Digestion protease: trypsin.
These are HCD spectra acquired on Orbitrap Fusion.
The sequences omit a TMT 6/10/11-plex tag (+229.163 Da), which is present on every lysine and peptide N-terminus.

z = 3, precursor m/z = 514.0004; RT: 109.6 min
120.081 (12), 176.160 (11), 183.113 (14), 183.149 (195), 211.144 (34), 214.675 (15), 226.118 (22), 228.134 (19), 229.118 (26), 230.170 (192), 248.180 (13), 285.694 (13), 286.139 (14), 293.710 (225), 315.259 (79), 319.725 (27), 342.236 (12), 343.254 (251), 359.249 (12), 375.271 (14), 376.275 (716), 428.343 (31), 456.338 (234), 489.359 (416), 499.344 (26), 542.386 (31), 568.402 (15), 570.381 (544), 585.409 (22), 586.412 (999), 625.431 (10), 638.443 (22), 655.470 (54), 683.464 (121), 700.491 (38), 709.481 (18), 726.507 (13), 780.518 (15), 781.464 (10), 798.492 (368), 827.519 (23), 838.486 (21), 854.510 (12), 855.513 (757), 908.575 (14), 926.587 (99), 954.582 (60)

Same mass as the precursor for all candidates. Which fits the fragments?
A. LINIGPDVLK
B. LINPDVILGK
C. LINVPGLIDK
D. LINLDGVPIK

Answer: D

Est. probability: 99%
What each peak is: PI-28 internal = 183.149 | PI internal = 211.144 | IN internal = 228.134 | LD internal = 229.118 | tag ion = 230.170 | LDG internal = 286.139 | y3^2 = 293.710 | a1 = 315.259 | b1 = 343.254 | y1-17 = 359.249 | y1 = 376.275 | a2 = 428.343 | b2 = 456.338 | y2 = 489.359 | a3 = 542.386 | y3-18 = 568.402 | b3 = 570.381 | y3 = 586.412 | a4 = 655.470 | b4 = 683.464 | b5-17 = 781.464 | b5 = 798.492 | a6 = 827.519 | b6-17 = 838.486 | b6 = 855.513 | a7 = 926.587 | b7 = 954.582